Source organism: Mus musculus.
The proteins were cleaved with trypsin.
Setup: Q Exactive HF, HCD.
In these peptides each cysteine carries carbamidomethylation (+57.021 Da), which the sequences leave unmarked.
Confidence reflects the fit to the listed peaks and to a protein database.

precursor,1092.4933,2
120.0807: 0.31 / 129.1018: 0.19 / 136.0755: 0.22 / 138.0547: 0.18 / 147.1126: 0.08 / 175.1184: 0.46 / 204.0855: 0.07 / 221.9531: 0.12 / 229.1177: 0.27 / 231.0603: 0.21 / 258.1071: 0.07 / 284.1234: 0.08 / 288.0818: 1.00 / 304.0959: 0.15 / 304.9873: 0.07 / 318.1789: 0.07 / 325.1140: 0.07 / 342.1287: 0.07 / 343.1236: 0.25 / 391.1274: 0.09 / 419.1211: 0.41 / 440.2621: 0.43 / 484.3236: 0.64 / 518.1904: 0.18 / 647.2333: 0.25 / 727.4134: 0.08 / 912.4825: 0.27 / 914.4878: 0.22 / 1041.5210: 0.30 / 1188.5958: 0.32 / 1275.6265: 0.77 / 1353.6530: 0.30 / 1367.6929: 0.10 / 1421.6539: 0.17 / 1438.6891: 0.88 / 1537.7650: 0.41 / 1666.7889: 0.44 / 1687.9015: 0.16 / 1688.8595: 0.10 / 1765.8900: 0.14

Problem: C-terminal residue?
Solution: Arginine, i.e. R.

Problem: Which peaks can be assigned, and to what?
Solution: y1 at 175.1184; y4 at 484.3236; y6 at 727.4134; y8 at 912.4825; y9 at 1041.5210; y10 at 1188.5958; y11 at 1275.6265; y12 at 1438.6891; y13 at 1537.7650; y14 at 1666.7889; y15 at 1765.8900; b2 at 231.0603; b3 at 288.0818; b4 at 419.1211; b5 at 518.1904; b6 at 647.2333; y12-17 at 1421.6539; a4 at 391.1274; int(VE) at 229.1177; int(DGM) at 304.0959; immonium F at 120.0807; immonium Y at 136.0755

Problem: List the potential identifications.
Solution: DDGMVEVYSFENANEPVLR 99%

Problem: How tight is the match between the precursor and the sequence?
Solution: The computed m/z is 1092.4993; the error is therefore -5.5 ppm.